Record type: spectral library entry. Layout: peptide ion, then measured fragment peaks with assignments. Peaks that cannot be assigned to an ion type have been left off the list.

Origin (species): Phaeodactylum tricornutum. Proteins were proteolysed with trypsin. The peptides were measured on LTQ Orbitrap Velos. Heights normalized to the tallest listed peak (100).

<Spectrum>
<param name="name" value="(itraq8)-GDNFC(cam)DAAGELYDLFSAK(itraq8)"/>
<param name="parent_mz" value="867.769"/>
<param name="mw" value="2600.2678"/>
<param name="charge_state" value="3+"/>
<mz>101.071 102.055 129.065 136.076 187.071 258.108 300.155 305.210 392.180 451.315 477.259 522.354 591.305 609.385 738.368 756.455 869.539 898.391 984.571 1013.428 1084.463 1147.626 1155.501 1212.515 1341.560 1454.638</mz>
<int>11 17 11 62 26 23 22 37 24 100 13 56 18 100 30 71 23 15 28 55 44 20 41 17 57 13</int>
<label>"AG-CO internal" "imm E" "AG internal" "imm Y" "DA internal" "DAA internal" "GEL internal" "tag ion" "LYD internal" "y(1)" "b(2)" "y(2)" "b(3)" "y(3)" "b(4)" "y(4)" "y(5)" "b(5)" "y(6)" "b(6)" "b(7)" "y(7)" "b(8)" "b(9)" "b(10)" "b(11)"</label>
</Spectrum>
Confidence: secure, 99%

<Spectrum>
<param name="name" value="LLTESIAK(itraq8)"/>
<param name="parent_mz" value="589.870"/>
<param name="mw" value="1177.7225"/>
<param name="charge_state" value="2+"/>
<mz>199.181 227.175 231.097 300.119 318.129 328.224 431.212 439.255 451.315 457.266 467.778 476.784 522.352 524.317 526.286 533.326 544.299 580.863 629.387 635.436 639.371 657.382 710.410 722.469 728.421 851.509 952.559</mz>
<int>24 26 11 3 5 12 4 9 36 7 13 28 100 4 13 5 12 44 6 26 17 10 4 46 4 21 45</int>
<label>"a(2)" "b(2)" "TE internal" "TES-H2O internal" "TES internal" "b(3)" "LTES internal" "b(4)-H2O" "y(1)" "b(4)" "y(6)-H2O++" "y(6)++" "y(2)" "y(7)-H2O++" "b(5)-H2O" "y(7)++" "b(5)" "precursor-H2O++" "a(6)" "y(3)" "b(6)-H2O" "b(6)" "b(7)-H2O" "y(4)" "b(7)" "y(5)" "y(6)"</label>
</Spectrum>
Confidence: secure, 99%

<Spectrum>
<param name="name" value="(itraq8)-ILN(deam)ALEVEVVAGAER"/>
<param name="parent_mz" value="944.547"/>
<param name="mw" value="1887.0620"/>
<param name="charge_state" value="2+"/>
<mz>102.055 112.087 158.092 175.119 201.124 229.118 243.133 300.155 305.210 314.171 390.299 413.240 415.192 418.294 429.198 432.220 486.227 503.258 531.378 602.327 646.404 701.394 717.442 830.431 929.505 959.570 1058.534 1171.630 1187.677 1242.669 1357.696 1470.781</mz>
<int>9 8 8 69 8 16 10 13 40 8 26 12 10 100 12 16 8 17 20 15 50 36 23 22 34 24 25 26 11 89 44 85</int>
<label>"imm E" "imm R-NH3" "y(1)-NH3" "y(1)" "LN(deam)-CO internal" "LN(deam) internal" "LE internal" "LN(deam)A internal" "tag ion" "ALE internal" "a(1)" "LN(deam)AL internal" "y(4)-NH3" "b(1)" "N(deam)ALE internal" "y(4)" "y(5)-NH3" "y(5)" "b(2)" "y(6)" "b(3)" "y(7)" "b(4)" "y(8)" "y(9)" "b(6)" "y(10)" "y(11)" "b(8)" "y(12)" "y(13)" "y(14)"</label>
</Spectrum>
Confidence: secure, 99%

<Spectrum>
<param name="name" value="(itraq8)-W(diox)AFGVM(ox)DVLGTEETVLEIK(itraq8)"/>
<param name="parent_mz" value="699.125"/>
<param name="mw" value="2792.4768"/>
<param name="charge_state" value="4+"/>
<mz>102.055 215.139 231.097 243.133 259.092 263.069 282.704 305.210 362.138 403.765 417.158 419.158 451.315 523.280 564.398 594.314 675.431 693.441 741.381 798.405 806.525 897.470 905.596 1006.647 1044.508 1159.537 1258.600 1371.682</mz>
<int>9 6 4 13 7 16 9 8 9 4 5 6 100 14 72 21 7 51 25 34 56 36 11 6 7 26 19 17</int>
<label>"imm E" "LE-CO internal" "TE internal" "LE internal" "EE internal" "M(ox)D internal" "y(2)++" "tag ion" "VM(ox)D internal" "y(4)++" "GTEE internal" "GVM(ox)D internal" "y(1)" "b(1)" "y(2)" "b(2)" "y(3)-H2O" "y(3)" "b(3)" "b(4)" "y(4)" "b(5)" "y(5)" "y(6)" "b(6)" "b(7)" "b(8)" "b(9)"</label>
</Spectrum>
Confidence: probable, 90%